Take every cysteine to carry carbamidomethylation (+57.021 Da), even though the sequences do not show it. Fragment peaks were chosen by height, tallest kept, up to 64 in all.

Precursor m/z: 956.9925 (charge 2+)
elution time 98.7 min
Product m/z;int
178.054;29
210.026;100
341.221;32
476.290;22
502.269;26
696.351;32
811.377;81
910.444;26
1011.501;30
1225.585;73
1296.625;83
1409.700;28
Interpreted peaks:
  341.221 b3
  502.269 y4
  696.351 y6
  811.377 y7
  910.444 y8
  1011.501 y9
  1225.585 y11
  1296.625 y12
  1409.700 y13
Plausible peptides: {"LLNYLADVTVN(deam)GHPETR": "99%"}
Mods: deamidation on N11 | Elemental formula: C84H133N23O28 | Mass error: +0.7 ppm | Matched intensity: 73% | Backbone bonds with an ion: 9 of 16 | Order taken from the database: L1-N3, D7-V8, G12-H13, P14-R17

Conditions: The peptides result from digestion with trypsin. Instrument for these spectra: Q Exactive.